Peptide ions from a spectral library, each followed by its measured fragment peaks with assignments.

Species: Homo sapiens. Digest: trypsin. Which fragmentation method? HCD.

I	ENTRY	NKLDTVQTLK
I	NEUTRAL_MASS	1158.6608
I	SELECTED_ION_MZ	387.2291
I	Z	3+
peak_mz	RA	Ion
110.072	9
129.066	13
129.103	30	y1-H2O
130.087	18	y1-NH3
136.076	5
143.118	5
147.113	36	y1
158.093	5
169.134	4
173.093	5
175.119	36
184.108	6
185.129	4
187.072	5
187.145	14
194.093	4
196.145	30
197.129	48
201.124	4
209.092	5
212.103	11
214.156	17
216.098	4
224.140	6
225.123	8
226.119	8	b2-NH3
230.114	6
242.150	12
243.146	10	b2
260.198	17	y2
280.166	5
288.204	8
307.178	5
325.188	7	internal-QTL-H2O
343.199	5	internal-QTL
347.168	8
356.230	6	b3
359.241	34
361.245	19	y3
369.232	5
375.236	5
396.189	5
418.205	26
453.289	6
454.270	11
468.248	9
471.249	4
471.304	21
472.278	47	y4-NH3
474.270	8
486.258	4
488.320	6
489.305	34	y4
508.302	5
513.272	5
531.290	100
537.268	8
554.294	22	b5-H2O
572.305	36	b5
587.392	4
588.377	7	y5
644.373	7
705.358	5
706.360	7
ID confidence: 99%

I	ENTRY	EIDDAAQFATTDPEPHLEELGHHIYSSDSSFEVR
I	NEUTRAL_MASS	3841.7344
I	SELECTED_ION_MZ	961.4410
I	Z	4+
peak_mz	RA	Ion
110.071	16	Imm-H
120.081	9	Imm-F
175.119	13	y1
197.128	29
200.102	20	internal-AQ
215.138	96	a2
219.112	10	internal-FA
225.123	26	b2-H2O
227.102	13	internal-PE
231.060	16	internal-DD
235.118	11	internal-PH
243.133	17	b2
248.139	8
274.186	32	y2
302.098	34	internal-DDA
318.129	8	internal-TTD
340.150	24	b3-H2O
347.170	17	internal-AQF
373.135	18	internal-DDAA
409.171	11
431.139	15
437.165	8	internal-DSSF
455.176	63	b4-H2O
473.185	13	b4
502.175	14
526.210	56	b5-H2O
536.233	10
544.224	18	b5
597.250	25	b6-H2O
615.259	18	b6
638.805	9
646.279	10
713.829	23	y12++
724.360	28	y6
743.318	10	b7
780.371	45	y20+++
832.880	8
855.735	69	y22+++
867.416	11	y15++
872.378	15	b8-H2O
890.393	9	b8
894.413	8
926.417	10	y8
927.760	8	y24+++
985.127	30	y26+++
996.458	12	y17++
1013.451	24	y9
1034.149	26	y27+++
1052.998	15	y18++
1070.831	10
1071.160	26
1100.513	8	y29+++
1101.186	9
1170.054	64	y20++
1176.514	61	y10
1283.109	100	y22++
1289.599	28	y11
1340.616	13	y23++
1391.133	16	y24++
1426.661	10	y12
1441.663	14	y25++
1477.191	16	y26++
1477.674	17
1551.699	10	b28-NH3++
ID confidence: 99%

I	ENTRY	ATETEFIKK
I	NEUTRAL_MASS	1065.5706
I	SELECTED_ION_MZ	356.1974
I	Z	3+
peak_mz	RA	Ion
110.060	11
120.081	22	Imm-F
122.081	40
127.086	10
129.102	50	y1-H2O
130.086	14	y1-NH3
132.065	100
140.070	18
145.097	34	a2
147.112	23	y1
155.081	5	b2-H2O
165.091	7
167.081	4
168.065	8
173.092	21	b2
185.092	18
195.076	5
203.102	51
213.086	25
225.111	74
231.097	38
233.164	5
241.082	6
242.186	11
257.196	10	y2-H2O
268.183	5	y4++
275.207	40	y2
277.118	6
284.008	4
285.009	17
286.009	23
287.007	10
296.124	4
300.676	10
323.699	11	y5-H2O++
324.119	9
335.845	4
342.129	13
359.027	15
374.081	4
374.221	4	y6-H2O++
378.165	18	internal-TEF
383.228	17	y6++
388.290	18	y3
400.227	4
429.738	11
438.743	65	y7-H2O++
443.182	4
447.748	8	y7++
453.163	3
461.200	4
471.178	5
489.196	9
489.268	9	y8-H2O++
491.252	4	internal-TEFI
498.274	13	y8++
499.296	7
503.264	6
535.359	42	y4
646.391	8	y5-H2O
664.401	25	y5
748.378	4
765.448	53	y6
894.490	5	y7
ID confidence: 99%

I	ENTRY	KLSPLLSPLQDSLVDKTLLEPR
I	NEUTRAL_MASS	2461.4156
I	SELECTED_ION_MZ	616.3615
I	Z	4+
peak_mz	RA	Ion
101.071	16	Imm-Q
120.081	35
129.102	46
136.075	15
147.112	7
157.097	9	internal-SP-CO
157.133	32
171.112	7
173.128	11	internal-LS-CO
175.119	10	y1
183.149	41	internal-PL-CO
185.091	11	internal-SP
185.128	15
199.180	8
201.123	16	internal-LS
211.143	28	internal-PL
226.117	7
242.185	7	b2
244.128	8	internal-DK
244.164	9
249.122	8
255.144	7	y2-NH3
272.171	100	y2
277.118	13
298.139	8	internal-DSL-H2O
298.175	14	internal-LSP
301.186	8
316.151	7	internal-DSL
324.226	12	internal-PLL
329.217	13	b3
339.201	16	internal-PLQ
361.232	10	b7-H2O++
370.239	8	b7++
401.211	14	y3
406.159	13
411.260	22	internal-LSPL
426.277	8
454.229	11	internal-PLQD
514.297	31	y4
535.813	12	y9++
539.354	54	b5
541.260	8	internal-PLQDS
575.323	30	y15+++
579.323	19
592.354	10	y10++
627.381	26	y5
635.869	18	y11++
652.437	49	b6
693.382	38	y12++
721.459	38	b7-H2O
728.429	38	y6
739.472	46	b7
748.406	18	y13-H2O++
748.901	43	y13-NH3++
757.412	44	y13++
813.953	23	y14++
856.524	18	y7
862.481	44	y15++
905.999	13	y16++
949.611	10	b9
971.549	34	y8
1070.617	19	y9
1157.637	22
1385.758	7	y12
ID confidence: 99%

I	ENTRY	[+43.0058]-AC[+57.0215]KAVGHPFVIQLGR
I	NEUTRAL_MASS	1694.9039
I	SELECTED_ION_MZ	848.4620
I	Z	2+
peak_mz	RA	Ion
110.071	34	Imm-H
115.087	7
120.081	15	Imm-F
127.087	27
129.102	43
130.086	9
133.043	6	Imm-C(cam)
136.076	26
143.118	11
144.113	5
147.113	15
158.093	5	y1-NH3
167.093	11	internal-GH-CO
169.134	52
175.119	29	y1
181.097	7
185.128	5
186.124	6
195.088	6	internal-GH
197.128	29
199.180	5
204.080	6
204.134	16
215.048	5
225.098	5
232.075	14
232.141	8	y2
242.150	5	internal-IQ
249.102	8
268.165	8
270.109	5
290.080	4
295.141	6
312.167	7
324.101	6
325.187	5
340.161	7
344.197	8	internal-PFV
360.192	5
374.240	18
386.150	12	b3-NH3
388.166	5
403.176	17	b3
431.208	7
438.145	6
473.282	7	y4
474.213	8	b4
487.324	6
574.356	4
586.368	8	y5
661.387	5
685.439	6	y6
696.362	7
724.356	7
747.349	5
767.408	5
832.502	5	y7
929.558	100	y8
950.465	6
1066.617	12	y9
1123.637	43	y10
1222.705	16	y11
1244.620	5
1293.742	13	y12
ID confidence: 90%
Other candidates: AC[+57.0215]K[+43.0058]AVGHPFVIQLGR 5%